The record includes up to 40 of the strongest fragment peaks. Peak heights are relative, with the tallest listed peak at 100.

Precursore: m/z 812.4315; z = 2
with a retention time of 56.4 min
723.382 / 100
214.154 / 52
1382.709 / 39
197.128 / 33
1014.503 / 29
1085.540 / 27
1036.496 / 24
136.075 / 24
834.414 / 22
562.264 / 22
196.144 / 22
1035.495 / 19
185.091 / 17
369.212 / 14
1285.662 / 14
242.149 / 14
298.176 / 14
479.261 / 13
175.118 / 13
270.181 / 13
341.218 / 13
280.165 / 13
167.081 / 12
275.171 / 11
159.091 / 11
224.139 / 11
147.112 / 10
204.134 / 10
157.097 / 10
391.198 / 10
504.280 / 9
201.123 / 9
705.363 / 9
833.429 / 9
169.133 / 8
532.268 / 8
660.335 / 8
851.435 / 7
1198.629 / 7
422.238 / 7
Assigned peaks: {"imm. Y": 136.08, "y1": 147.11, "int(PS-CO)": 157.10, "int(PS-H2O)": 167.08, "int(PS)": 185.09, "int(SL)": 201.12, "y2": 204.13, "a2": 214.15, "b2-H2O": 224.14, "b2": 242.15, "y3": 275.17, "int(LPS-H2O)": 280.17, "int(LPS)": 298.18, "int(PSLA)": 369.21, "y4": 422.24, "y5": 479.26, "int(PSLAYQ)": 660.34, "y7": 723.38, "y8-NH3": 834.41, "y8": 851.44, "y9": 1014.50, "y10": 1085.54, "y11": 1198.63, "y12": 1285.66, "y13": 1382.71}
Best hit: QLPSLAYQPFGFAGK
Probability correct: 99%
Lower-ranked matches: -
Modifications: none | Chemical formula: C78H114N18O20 | Explained intensity: 69% | Backbone bonds with an ion: 12 of 14 | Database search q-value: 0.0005

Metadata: Digestion protease: trypsin. Data acquired on Orbitrap Fusion Lumos.